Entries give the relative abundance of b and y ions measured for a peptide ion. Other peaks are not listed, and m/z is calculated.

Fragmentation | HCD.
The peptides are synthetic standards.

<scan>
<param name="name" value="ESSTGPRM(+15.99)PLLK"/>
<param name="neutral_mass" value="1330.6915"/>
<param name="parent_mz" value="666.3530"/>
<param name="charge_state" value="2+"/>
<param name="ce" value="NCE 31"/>
<peak_list>
<Peak m_z="147.113" rel_int="100.0" label="y1+"/>
<Peak m_z="217.082" rel_int="15.8" label="b2+"/>
<Peak m_z="260.197" rel_int="83.7" label="y2+"/>
<Peak m_z="304.114" rel_int="4.0" label="b3+"/>
<Peak m_z="373.281" rel_int="3.1" label="y3+"/>
<Peak m_z="405.162" rel_int="4.1" label="b4+"/>
<Peak m_z="431.690" rel_int="25.3" label="b8++"/>
<Peak m_z="435.765" rel_int="3.6" label="y7++"/>
<Peak m_z="462.183" rel_int="4.2" label="b5+"/>
<Peak m_z="464.276" rel_int="6.8" label="y8++"/>
<Peak m_z="470.334" rel_int="25.9" label="y4+"/>
<Peak m_z="480.216" rel_int="8.6" label="b9++"/>
<Peak m_z="514.800" rel_int="12.1" label="y9++"/>
<Peak m_z="536.758" rel_int="33.2" label="b10++"/>
<Peak m_z="558.316" rel_int="19.6" label="y10++"/>
<Peak m_z="593.300" rel_int="11.8" label="b11++"/>
<Peak m_z="601.832" rel_int="33.4" label="y11++"/>
<Peak m_z="617.369" rel_int="2.3" label="y5+"/>
<Peak m_z="715.337" rel_int="10.0" label="b7+"/>
<Peak m_z="862.372" rel_int="35.8" label="b8+"/>
<Peak m_z="870.523" rel_int="10.7" label="y7+"/>
<Peak m_z="927.544" rel_int="12.5" label="y8+"/>
<Peak m_z="1028.592" rel_int="5.3" label="y9+"/>
<Peak m_z="1072.509" rel_int="55.5" label="b10+"/>
<Peak m_z="1115.624" rel_int="6.0" label="y10+"/>
<Peak m_z="1185.593" rel_int="48.1" label="b11+"/>
<Peak m_z="1202.656" rel_int="3.0" label="y11+"/>
</peak_list>
</scan>

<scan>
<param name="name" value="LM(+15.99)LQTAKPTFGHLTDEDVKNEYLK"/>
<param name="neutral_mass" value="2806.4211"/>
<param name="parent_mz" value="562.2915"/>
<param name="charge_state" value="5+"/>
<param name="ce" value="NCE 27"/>
<peak_list>
<Peak m_z="147.113" rel_int="15.5" label="y1+"/>
<Peak m_z="261.127" rel_int="17.9" label="b2+"/>
<Peak m_z="374.211" rel_int="4.5" label="b3+"/>
<Peak m_z="397.724" rel_int="11.2" label="y6++"/>
<Peak m_z="423.260" rel_int="5.1" label="y3+"/>
<Peak m_z="447.258" rel_int="100.0" label="y7++"/>
<Peak m_z="447.904" rel_int="4.8" label="b12+++"/>
<Peak m_z="504.772" rel_int="4.8" label="y8++"/>
<Peak m_z="535.270" rel_int="13.2" label="y13+++"/>
<Peak m_z="554.277" rel_int="16.1" label="y14+++"/>
<Peak m_z="557.624" rel_int="9.8" label="b15+++"/>
<Peak m_z="569.293" rel_int="8.2" label="y9++"/>
<Peak m_z="603.317" rel_int="6.7" label="b5+"/>
<Peak m_z="638.980" rel_int="32.9" label="b17+++"/>
<Peak m_z="666.346" rel_int="29.8" label="y5+"/>
<Peak m_z="669.334" rel_int="50.1" label="y17+++"/>
<Peak m_z="671.353" rel_int="15.9" label="b12++"/>
<Peak m_z="674.354" rel_int="51.1" label="b6+"/>
<Peak m_z="677.330" rel_int="28.0" label="y11++"/>
<Peak m_z="712.032" rel_int="13.3" label="y18+++"/>
<Peak m_z="733.872" rel_int="18.2" label="y12++"/>
<Peak m_z="769.394" rel_int="23.0" label="y20+++"/>
<Peak m_z="794.441" rel_int="9.2" label="y6+"/>
<Peak m_z="812.080" rel_int="10.7" label="y21+++"/>
<Peak m_z="957.967" rel_int="7.2" label="b17++"/>
</peak_list>
</scan>

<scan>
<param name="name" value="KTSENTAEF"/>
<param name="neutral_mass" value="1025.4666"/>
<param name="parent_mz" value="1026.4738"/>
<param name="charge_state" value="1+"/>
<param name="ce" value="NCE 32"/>
<peak_list>
<Peak m_z="446.225" rel_int="35.5" label="b4+"/>
<Peak m_z="560.267" rel_int="28.1" label="b5+"/>
<Peak m_z="661.315" rel_int="52.5" label="b6+"/>
<Peak m_z="732.352" rel_int="92.9" label="b7+"/>
<Peak m_z="861.395" rel_int="100.0" label="b8+"/>
</peak_list>
</scan>

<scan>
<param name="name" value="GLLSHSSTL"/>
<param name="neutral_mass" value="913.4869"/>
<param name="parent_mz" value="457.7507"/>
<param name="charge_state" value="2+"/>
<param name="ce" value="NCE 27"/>
<peak_list>
<Peak m_z="132.102" rel_int="49.0" label="y1+"/>
<Peak m_z="171.113" rel_int="36.8" label="b2+"/>
<Peak m_z="233.150" rel_int="18.4" label="y2+"/>
<Peak m_z="284.197" rel_int="5.5" label="b3+"/>
<Peak m_z="371.229" rel_int="1.1" label="b4+"/>
<Peak m_z="372.698" rel_int="12.7" label="y7++"/>
<Peak m_z="392.203" rel_int="0.9" label="b8++"/>
<Peak m_z="429.240" rel_int="3.0" label="y8++"/>
<Peak m_z="508.288" rel_int="4.2" label="b5+"/>
<Peak m_z="544.273" rel_int="9.8" label="y5+"/>
<Peak m_z="631.305" rel_int="44.4" label="y6+"/>
<Peak m_z="682.352" rel_int="15.4" label="b7+"/>
<Peak m_z="744.389" rel_int="100.0" label="y7+"/>
<Peak m_z="783.400" rel_int="41.1" label="b8+"/>
</peak_list>
</scan>

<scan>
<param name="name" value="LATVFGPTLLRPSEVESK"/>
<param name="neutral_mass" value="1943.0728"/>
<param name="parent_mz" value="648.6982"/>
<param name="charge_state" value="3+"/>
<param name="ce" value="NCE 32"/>
<peak_list>
<Peak m_z="147.113" rel_int="10.4" label="y1+"/>
<Peak m_z="185.128" rel_int="21.3" label="b2+"/>
<Peak m_z="234.145" rel_int="19.8" label="y2+"/>
<Peak m_z="286.176" rel_int="16.0" label="b3+"/>
<Peak m_z="363.187" rel_int="3.7" label="y3+"/>
<Peak m_z="462.256" rel_int="5.8" label="y4+"/>
<Peak m_z="678.380" rel_int="23.4" label="y12++"/>
<Peak m_z="706.891" rel_int="56.2" label="y13++"/>
<Peak m_z="775.383" rel_int="6.8" label="y7+"/>
<Peak m_z="780.425" rel_int="100.0" label="y14++"/>
<Peak m_z="829.959" rel_int="18.7" label="y15++"/>
<Peak m_z="880.483" rel_int="22.0" label="y16++"/>
<Peak m_z="899.491" rel_int="5.6" label="b17++"/>
<Peak m_z="916.002" rel_int="9.2" label="y17++"/>
<Peak m_z="1044.568" rel_int="5.6" label="y9+"/>
<Peak m_z="1412.774" rel_int="3.6" label="y13+"/>
</peak_list>
</scan>

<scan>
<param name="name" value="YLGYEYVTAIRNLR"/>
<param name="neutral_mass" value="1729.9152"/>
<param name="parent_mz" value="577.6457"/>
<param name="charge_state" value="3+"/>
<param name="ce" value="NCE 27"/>
<peak_list>
<Peak m_z="175.119" rel_int="1.8" label="y1+"/>
<Peak m_z="277.155" rel_int="8.7" label="b2+"/>
<Peak m_z="334.176" rel_int="2.4" label="b3+"/>
<Peak m_z="422.262" rel_int="0.5" label="y7++"/>
<Peak m_z="471.796" rel_int="1.0" label="y8++"/>
<Peak m_z="553.327" rel_int="5.0" label="y9++"/>
<Peak m_z="617.849" rel_int="8.7" label="y10++"/>
<Peak m_z="699.380" rel_int="6.4" label="y11++"/>
<Peak m_z="727.891" rel_int="100.0" label="y12++"/>
<Peak m_z="784.433" rel_int="12.5" label="y13++"/>
</peak_list>
</scan>

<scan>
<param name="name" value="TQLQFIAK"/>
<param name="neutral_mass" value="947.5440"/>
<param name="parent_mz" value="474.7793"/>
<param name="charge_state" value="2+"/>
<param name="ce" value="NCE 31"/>
<peak_list>
<Peak m_z="147.113" rel_int="15.8" label="y1+"/>
<Peak m_z="218.150" rel_int="32.2" label="y2+"/>
<Peak m_z="230.114" rel_int="64.6" label="b2+"/>
<Peak m_z="331.234" rel_int="19.2" label="y3+"/>
<Peak m_z="343.198" rel_int="5.6" label="b3+"/>
<Peak m_z="360.226" rel_int="1.8" label="y6++"/>
<Peak m_z="471.256" rel_int="1.8" label="b4+"/>
<Peak m_z="478.302" rel_int="32.7" label="y4+"/>
<Peak m_z="606.361" rel_int="24.4" label="y5+"/>
<Peak m_z="618.325" rel_int="2.2" label="b5+"/>
<Peak m_z="719.445" rel_int="100.0" label="y6+"/>
<Peak m_z="847.504" rel_int="5.6" label="y7+"/>
</peak_list>
</scan>

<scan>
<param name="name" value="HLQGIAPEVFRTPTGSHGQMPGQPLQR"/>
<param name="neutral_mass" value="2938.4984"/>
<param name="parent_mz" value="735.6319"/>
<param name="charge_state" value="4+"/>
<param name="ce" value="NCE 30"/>
<peak_list>
<Peak m_z="175.119" rel_int="8.0" label="y1+"/>
<Peak m_z="251.150" rel_int="64.0" label="b2+"/>
<Peak m_z="303.178" rel_int="0.8" label="y2+"/>
<Peak m_z="379.209" rel_int="4.9" label="b3+"/>
<Peak m_z="398.227" rel_int="16.0" label="y7++"/>
<Peak m_z="416.262" rel_int="0.9" label="y3+"/>
<Peak m_z="436.230" rel_int="2.3" label="b4+"/>
<Peak m_z="463.747" rel_int="1.6" label="y8++"/>
<Peak m_z="513.314" rel_int="16.2" label="y4+"/>
<Peak m_z="549.314" rel_int="5.4" label="b5+"/>
<Peak m_z="610.320" rel_int="3.8" label="b17+++"/>
<Peak m_z="620.352" rel_int="8.3" label="b6+"/>
<Peak m_z="624.817" rel_int="5.4" label="y11++"/>
<Peak m_z="629.327" rel_int="16.2" label="b18+++"/>
<Peak m_z="668.333" rel_int="1.5" label="y12++"/>
<Peak m_z="672.013" rel_int="52.3" label="b19+++"/>
<Peak m_z="698.394" rel_int="7.7" label="y6+"/>
<Peak m_z="698.694" rel_int="3.1" label="y19+++"/>
<Peak m_z="715.693" rel_int="18.9" label="b20+++"/>
<Peak m_z="747.368" rel_int="1.2" label="y14++"/>
<Peak m_z="774.059" rel_int="8.2" label="y21+++"/>
<Peak m_z="795.447" rel_int="100.0" label="y7+"/>
<Peak m_z="795.894" rel_int="3.7" label="y15++"/>
<Peak m_z="797.738" rel_int="7.3" label="y22+++"/>
<Peak m_z="809.738" rel_int="3.4" label="b23+++"/>
<Peak m_z="846.447" rel_int="14.5" label="b8+"/>
<Peak m_z="854.440" rel_int="14.5" label="y24+++"/>
<Peak m_z="897.126" rel_int="17.7" label="y25+++"/>
<Peak m_z="914.976" rel_int="4.5" label="b17++"/>
<Peak m_z="926.488" rel_int="18.1" label="y8+"/>
<Peak m_z="934.820" rel_int="5.0" label="y26+++"/>
<Peak m_z="943.487" rel_int="4.6" label="b18++"/>
<Peak m_z="998.003" rel_int="1.3" label="y18++"/>
<Peak m_z="1007.516" rel_int="3.6" label="b19++"/>
<Peak m_z="1047.537" rel_int="1.5" label="y19++"/>
<Peak m_z="1054.546" rel_int="5.8" label="y9+"/>
<Peak m_z="1073.036" rel_int="3.6" label="b20++"/>
<Peak m_z="1111.568" rel_int="12.3" label="y10+"/>
<Peak m_z="1160.584" rel_int="13.0" label="y21++"/>
<Peak m_z="1196.103" rel_int="6.4" label="y22++"/>
</peak_list>
</scan>

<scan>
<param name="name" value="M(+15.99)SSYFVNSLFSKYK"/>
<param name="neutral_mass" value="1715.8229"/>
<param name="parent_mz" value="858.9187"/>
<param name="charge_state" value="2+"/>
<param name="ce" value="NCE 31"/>
<peak_list>
<Peak m_z="147.113" rel_int="18.2" label="y1+"/>
<Peak m_z="235.075" rel_int="100.0" label="b2+"/>
<Peak m_z="310.176" rel_int="32.9" label="y2+"/>
<Peak m_z="322.107" rel_int="25.7" label="b3+"/>
<Peak m_z="438.271" rel_int="16.0" label="y3+"/>
<Peak m_z="485.170" rel_int="14.1" label="b4+"/>
<Peak m_z="493.769" rel_int="2.6" label="y8++"/>
<Peak m_z="525.303" rel_int="36.7" label="y4+"/>
<Peak m_z="543.303" rel_int="4.9" label="y9++"/>
<Peak m_z="616.837" rel_int="9.1" label="y10++"/>
<Peak m_z="632.238" rel_int="10.0" label="b5+"/>
<Peak m_z="672.372" rel_int="34.3" label="y5+"/>
<Peak m_z="698.369" rel_int="10.5" label="y11++"/>
<Peak m_z="731.307" rel_int="6.3" label="b6+"/>
<Peak m_z="741.885" rel_int="14.3" label="y12++"/>
<Peak m_z="785.456" rel_int="16.2" label="y6+"/>
<Peak m_z="872.488" rel_int="31.5" label="y7+"/>
<Peak m_z="986.531" rel_int="88.1" label="y8+"/>
<Peak m_z="1085.599" rel_int="82.0" label="y9+"/>
<Peak m_z="1232.667" rel_int="75.4" label="y10+"/>
<Peak m_z="1395.731" rel_int="37.9" label="y11+"/>
<Peak m_z="1482.763" rel_int="24.1" label="y12+"/>
<Peak m_z="1569.795" rel_int="7.8" label="y13+"/>
</peak_list>
</scan>

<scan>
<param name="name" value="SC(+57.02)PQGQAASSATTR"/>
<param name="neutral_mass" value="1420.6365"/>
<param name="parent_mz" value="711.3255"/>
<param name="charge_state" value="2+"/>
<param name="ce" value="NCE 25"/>
<peak_list>
<Peak m_z="175.119" rel_int="0.4" label="y1+"/>
<Peak m_z="248.070" rel_int="9.4" label="b2+"/>
<Peak m_z="276.167" rel_int="0.5" label="y2+"/>
<Peak m_z="345.123" rel_int="0.3" label="b3+"/>
<Peak m_z="377.214" rel_int="0.9" label="y3+"/>
<Peak m_z="448.251" rel_int="0.7" label="y4+"/>
<Peak m_z="473.181" rel_int="2.0" label="b4+"/>
<Peak m_z="530.203" rel_int="0.9" label="b5+"/>
<Peak m_z="535.283" rel_int="1.3" label="y5+"/>
<Peak m_z="539.268" rel_int="0.4" label="y11++"/>
<Peak m_z="587.794" rel_int="100.0" label="y12++"/>
<Peak m_z="622.315" rel_int="3.4" label="y6+"/>
<Peak m_z="658.261" rel_int="1.6" label="b6+"/>
<Peak m_z="667.810" rel_int="1.7" label="y13++"/>
<Peak m_z="693.353" rel_int="4.1" label="y7+"/>
<Peak m_z="729.298" rel_int="1.3" label="b7+"/>
<Peak m_z="764.390" rel_int="5.2" label="y8+"/>
<Peak m_z="800.336" rel_int="0.9" label="b8+"/>
<Peak m_z="887.368" rel_int="0.4" label="b9+"/>
<Peak m_z="892.448" rel_int="1.7" label="y9+"/>
<Peak m_z="949.470" rel_int="6.3" label="y10+"/>
<Peak m_z="974.400" rel_int="0.1" label="b10+"/>
<Peak m_z="1045.437" rel_int="0.2" label="b11+"/>
<Peak m_z="1077.528" rel_int="0.9" label="y11+"/>
<Peak m_z="1146.484" rel_int="0.1" label="b12+"/>
<Peak m_z="1174.581" rel_int="10.5" label="y12+"/>
<Peak m_z="1247.532" rel_int="0.1" label="b13+"/>
</peak_list>
</scan>

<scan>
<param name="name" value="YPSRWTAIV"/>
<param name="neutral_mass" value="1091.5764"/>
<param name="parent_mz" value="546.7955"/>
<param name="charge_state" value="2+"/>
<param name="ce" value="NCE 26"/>
<peak_list>
<Peak m_z="118.086" rel_int="15.0" label="y1+"/>
<Peak m_z="231.170" rel_int="20.3" label="y2+"/>
<Peak m_z="261.123" rel_int="2.5" label="b2+"/>
<Peak m_z="396.195" rel_int="2.3" label="b6++"/>
<Peak m_z="431.714" rel_int="35.0" label="b7++"/>
<Peak m_z="465.264" rel_int="21.1" label="y8++"/>
<Peak m_z="488.256" rel_int="27.9" label="b8++"/>
<Peak m_z="504.257" rel_int="3.2" label="b4+"/>
<Peak m_z="690.336" rel_int="2.2" label="b5+"/>
<Peak m_z="791.383" rel_int="7.4" label="b6+"/>
<Peak m_z="832.468" rel_int="14.9" label="y7+"/>
<Peak m_z="862.421" rel_int="100.0" label="b7+"/>
<Peak m_z="929.520" rel_int="16.0" label="y8+"/>
<Peak m_z="975.505" rel_int="33.9" label="b8+"/>
</peak_list>
</scan>

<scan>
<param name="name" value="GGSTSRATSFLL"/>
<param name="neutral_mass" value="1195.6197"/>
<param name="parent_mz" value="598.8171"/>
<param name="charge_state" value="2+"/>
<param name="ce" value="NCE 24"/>
<peak_list>
<Peak m_z="115.050" rel_int="0.2" label="b2+"/>
<Peak m_z="132.102" rel_int="18.8" label="y1+"/>
<Peak m_z="202.082" rel_int="1.1" label="b3+"/>
<Peak m_z="245.186" rel_int="45.8" label="y2+"/>
<Peak m_z="303.130" rel_int="0.8" label="b4+"/>
<Peak m_z="392.254" rel_int="3.8" label="y3+"/>
<Peak m_z="403.194" rel_int="1.9" label="b9++"/>
<Peak m_z="476.728" rel_int="31.1" label="b10++"/>
<Peak m_z="479.286" rel_int="3.4" label="y4+"/>
<Peak m_z="533.270" rel_int="50.1" label="b11++"/>
<Peak m_z="541.796" rel_int="2.2" label="y10++"/>
<Peak m_z="546.263" rel_int="4.2" label="b6+"/>
<Peak m_z="580.334" rel_int="1.1" label="y5+"/>
<Peak m_z="617.300" rel_int="5.3" label="b7+"/>
<Peak m_z="718.348" rel_int="13.1" label="b8+"/>
<Peak m_z="805.380" rel_int="14.3" label="b9+"/>
<Peak m_z="807.472" rel_int="1.1" label="y7+"/>
<Peak m_z="894.504" rel_int="3.8" label="y8+"/>
<Peak m_z="952.448" rel_int="100.0" label="b10+"/>
<Peak m_z="995.552" rel_int="1.5" label="y9+"/>
<Peak m_z="1065.532" rel_int="29.7" label="b11+"/>
<Peak m_z="1082.584" rel_int="0.6" label="y10+"/>
</peak_list>
</scan>

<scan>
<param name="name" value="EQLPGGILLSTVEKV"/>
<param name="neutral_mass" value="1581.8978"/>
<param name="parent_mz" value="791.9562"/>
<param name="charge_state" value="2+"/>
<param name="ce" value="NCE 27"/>
<peak_list>
<Peak m_z="246.181" rel_int="6.0" label="y2+"/>
<Peak m_z="258.108" rel_int="64.7" label="b2+"/>
<Peak m_z="371.193" rel_int="27.3" label="b3+"/>
<Peak m_z="375.224" rel_int="4.6" label="y3+"/>
<Peak m_z="468.245" rel_int="0.5" label="b4+"/>
<Peak m_z="474.292" rel_int="3.0" label="y4+"/>
<Peak m_z="575.340" rel_int="3.7" label="y5+"/>
<Peak m_z="582.288" rel_int="0.7" label="b6+"/>
<Peak m_z="606.864" rel_int="69.9" label="y12++"/>
<Peak m_z="662.372" rel_int="12.9" label="y6+"/>
<Peak m_z="663.406" rel_int="26.3" label="y13++"/>
<Peak m_z="695.372" rel_int="2.4" label="b7+"/>
<Peak m_z="775.456" rel_int="6.4" label="y7+"/>
<Peak m_z="808.456" rel_int="1.6" label="b8+"/>
<Peak m_z="888.540" rel_int="12.5" label="y8+"/>
<Peak m_z="921.540" rel_int="2.0" label="b9+"/>
<Peak m_z="1001.624" rel_int="2.2" label="y9+"/>
<Peak m_z="1008.572" rel_int="0.6" label="b10+"/>
<Peak m_z="1058.646" rel_int="4.1" label="y10+"/>
<Peak m_z="1115.667" rel_int="7.7" label="y11+"/>
<Peak m_z="1208.688" rel_int="0.7" label="b12+"/>
<Peak m_z="1212.720" rel_int="100.0" label="y12+"/>
<Peak m_z="1325.804" rel_int="8.5" label="y13+"/>
<Peak m_z="1337.731" rel_int="0.6" label="b13+"/>
</peak_list>
</scan>